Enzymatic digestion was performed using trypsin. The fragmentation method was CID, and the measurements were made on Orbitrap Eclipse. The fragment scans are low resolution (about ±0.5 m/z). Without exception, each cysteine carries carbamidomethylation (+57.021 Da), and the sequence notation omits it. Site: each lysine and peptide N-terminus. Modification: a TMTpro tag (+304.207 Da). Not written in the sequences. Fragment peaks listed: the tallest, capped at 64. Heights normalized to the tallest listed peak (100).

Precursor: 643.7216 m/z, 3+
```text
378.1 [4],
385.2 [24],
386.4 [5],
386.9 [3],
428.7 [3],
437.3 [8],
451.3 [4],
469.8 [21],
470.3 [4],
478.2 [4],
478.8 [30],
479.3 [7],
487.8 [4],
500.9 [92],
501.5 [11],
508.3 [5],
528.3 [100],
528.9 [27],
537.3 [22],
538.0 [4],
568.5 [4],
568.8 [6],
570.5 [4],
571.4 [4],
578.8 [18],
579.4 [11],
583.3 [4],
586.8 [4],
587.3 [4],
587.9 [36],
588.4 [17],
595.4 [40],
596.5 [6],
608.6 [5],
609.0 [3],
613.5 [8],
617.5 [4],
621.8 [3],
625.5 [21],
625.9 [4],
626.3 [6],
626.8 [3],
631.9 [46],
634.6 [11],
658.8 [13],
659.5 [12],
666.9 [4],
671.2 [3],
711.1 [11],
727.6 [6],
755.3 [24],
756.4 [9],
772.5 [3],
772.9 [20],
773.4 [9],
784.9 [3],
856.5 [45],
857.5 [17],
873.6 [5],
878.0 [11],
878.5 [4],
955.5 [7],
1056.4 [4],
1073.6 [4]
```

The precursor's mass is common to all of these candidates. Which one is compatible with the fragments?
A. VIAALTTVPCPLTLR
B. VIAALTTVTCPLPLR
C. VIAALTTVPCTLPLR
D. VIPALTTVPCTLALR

Answer: B

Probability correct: 0.99
Peak identities: y3 at 385.2 | y3 M+1 at 386.4 | b6(2+) at 437.3 | b7(2+) at 487.8 | b8-H2O(2+) or y9(2+) at 528.3 | b8(2+) at 537.3 | y10(2+) at 579.4 | b9(2+) at 587.9 | b3 at 588.4 | y5 at 595.4 | y5 M+1 at 596.5 | b10-H2O(2+) at 658.8 | b4 at 659.5 | y6 at 755.3 | y6 M+1 at 756.4 | b5 at 772.5 | b12(2+) at 772.9 | y7 at 856.5 | y7 M+1 at 857.5 | b6 at 873.6 | b14(2+) at 878.0 | y8 at 955.5 | b8 at 1073.6